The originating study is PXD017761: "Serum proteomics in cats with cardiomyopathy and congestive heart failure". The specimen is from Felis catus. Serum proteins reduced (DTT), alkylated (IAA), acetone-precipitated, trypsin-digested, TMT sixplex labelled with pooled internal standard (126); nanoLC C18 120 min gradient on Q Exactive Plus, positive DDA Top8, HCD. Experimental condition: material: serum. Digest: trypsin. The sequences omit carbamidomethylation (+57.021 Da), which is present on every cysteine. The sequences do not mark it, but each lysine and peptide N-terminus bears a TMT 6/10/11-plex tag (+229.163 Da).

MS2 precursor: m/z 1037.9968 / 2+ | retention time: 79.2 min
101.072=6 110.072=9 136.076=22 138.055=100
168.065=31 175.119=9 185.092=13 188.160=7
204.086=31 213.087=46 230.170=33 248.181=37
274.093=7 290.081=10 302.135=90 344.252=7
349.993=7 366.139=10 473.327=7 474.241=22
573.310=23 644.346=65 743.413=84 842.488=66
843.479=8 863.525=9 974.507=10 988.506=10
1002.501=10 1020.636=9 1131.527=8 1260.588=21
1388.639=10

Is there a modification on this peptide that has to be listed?
None to report.

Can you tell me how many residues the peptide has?
17 residues.

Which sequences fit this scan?
EDVAVVCEEQQSGLPDA (very strong, 99%)

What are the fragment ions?
302.14 = y3 +PDA; 474.24 = b2 +ED; 573.31 = b3 +V; 644.35 = b4 +A; 743.41 = b5 +V; 842.49 = b6 +V; 1002.50 = b7 +C; 1260.59 = b9 +EE; 1388.64 = b10 +Q; 185.09 = int(PD-CO); 213.09 = int(PD); 290.08 = int(CE); 101.07 = imm. Q; 230.17 = intact tag